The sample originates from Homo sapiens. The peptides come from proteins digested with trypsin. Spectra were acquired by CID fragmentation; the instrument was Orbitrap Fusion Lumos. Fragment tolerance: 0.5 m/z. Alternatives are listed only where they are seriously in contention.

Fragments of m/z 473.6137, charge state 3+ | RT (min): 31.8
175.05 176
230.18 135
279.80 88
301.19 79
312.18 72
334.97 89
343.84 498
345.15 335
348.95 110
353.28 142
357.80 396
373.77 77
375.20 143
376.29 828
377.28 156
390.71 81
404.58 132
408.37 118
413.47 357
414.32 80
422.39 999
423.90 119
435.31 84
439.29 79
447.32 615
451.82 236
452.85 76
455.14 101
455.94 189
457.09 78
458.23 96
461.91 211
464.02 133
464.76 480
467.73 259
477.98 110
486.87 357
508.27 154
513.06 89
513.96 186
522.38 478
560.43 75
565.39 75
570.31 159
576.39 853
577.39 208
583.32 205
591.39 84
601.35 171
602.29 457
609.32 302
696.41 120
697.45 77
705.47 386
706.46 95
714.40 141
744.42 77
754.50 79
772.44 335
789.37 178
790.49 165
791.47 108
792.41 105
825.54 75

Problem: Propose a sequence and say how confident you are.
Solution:
- EK(+229.16)NLEEAK(+229.16) (very strong)

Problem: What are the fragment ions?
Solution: 376.29 is y1, 447.32 is y2, 576.39 is y3, 705.47 is y4, 353.28 is y4++, 601.35 is b3, 301.19 is b3++, 714.40 is b4, 357.80 is b4++, 422.39 is b5++, 486.87 is b6++, 522.38 is b7++, 583.32 is b3-H2O, 696.41 is b4-H2O, 825.54 is b5-H2O, 467.73 is p-H2O+++, 377.28 is y1 isotope, 577.39 is y3 isotope, 706.46 is y4 isotope

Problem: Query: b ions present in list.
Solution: b3, b4, b5, b6 and b7.

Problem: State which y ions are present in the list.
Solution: y1, y2, y3 and y4.